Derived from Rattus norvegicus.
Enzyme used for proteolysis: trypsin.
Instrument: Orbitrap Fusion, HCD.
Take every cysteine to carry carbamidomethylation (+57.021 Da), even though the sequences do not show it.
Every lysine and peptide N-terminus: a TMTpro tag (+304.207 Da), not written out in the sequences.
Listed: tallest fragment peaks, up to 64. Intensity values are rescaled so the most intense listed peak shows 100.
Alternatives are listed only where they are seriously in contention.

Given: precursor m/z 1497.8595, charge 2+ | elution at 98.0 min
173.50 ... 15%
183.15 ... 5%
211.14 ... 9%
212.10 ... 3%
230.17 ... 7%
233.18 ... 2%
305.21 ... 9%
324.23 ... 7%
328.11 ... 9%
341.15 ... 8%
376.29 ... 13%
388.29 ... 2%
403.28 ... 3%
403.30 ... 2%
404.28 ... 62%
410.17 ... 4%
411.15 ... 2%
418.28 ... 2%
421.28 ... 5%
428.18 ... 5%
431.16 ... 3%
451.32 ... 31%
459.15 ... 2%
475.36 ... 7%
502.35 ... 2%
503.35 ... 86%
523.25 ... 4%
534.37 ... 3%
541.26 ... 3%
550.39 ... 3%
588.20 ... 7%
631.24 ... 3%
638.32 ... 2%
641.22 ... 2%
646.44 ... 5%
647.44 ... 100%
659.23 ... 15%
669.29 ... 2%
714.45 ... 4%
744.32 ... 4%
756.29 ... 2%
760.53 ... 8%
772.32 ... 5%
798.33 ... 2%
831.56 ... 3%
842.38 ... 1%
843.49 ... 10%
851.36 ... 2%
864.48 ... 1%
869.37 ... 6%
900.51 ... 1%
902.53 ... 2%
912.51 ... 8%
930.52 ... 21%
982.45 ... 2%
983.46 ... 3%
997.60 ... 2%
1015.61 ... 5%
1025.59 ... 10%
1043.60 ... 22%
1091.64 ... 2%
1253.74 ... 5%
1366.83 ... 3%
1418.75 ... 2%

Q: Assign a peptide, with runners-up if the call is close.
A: VVPNESIPIIPIPDDMEAIPVK - 0.99

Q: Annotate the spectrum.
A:
183.15: internal-IP-CO
211.14: internal-IP
212.10: internal-PN
305.21: tag ion
324.23: internal-IPI
328.11: internal-PDD
341.15: internal-PNE
376.29: a1
404.28: b1
421.28: internal-PIIP
428.18: internal-PNES
451.32: y1
459.15: internal-PDDM
475.36: a2
503.35: b2
534.37: internal-PIIPI
541.26: internal-PNESI
550.39: y2
588.20: internal-PDDME
638.32: internal-PNESIP
647.44: y3
659.23: internal-PDDMEA
669.29: internal-PIPDDM
714.45: b4
760.53: y4
831.56: y5
843.49: b5
902.53: a6
912.51: b6-H2O
930.52: b6
1015.61: a7
1025.59: b7-H2O
1043.60: b7
1091.64: y7
1253.74: b9
1366.83: b10
1418.75: y10

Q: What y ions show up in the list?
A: y1, y2, y3, y4, y5, y7 and y10.

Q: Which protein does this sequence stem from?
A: Receptor-type tyrosine-protein phosphatase gamma (Ptprg, F1LP13), residues 807 to 828; number of other genes with the same peptide: 2.

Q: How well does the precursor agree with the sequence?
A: Calculated m/z: 1497.8577; error: +1.2 ppm.

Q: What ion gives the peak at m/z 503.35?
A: m/z 503.35 corresponds to b2, i.e. the first 2 residues (VV), charge 1+.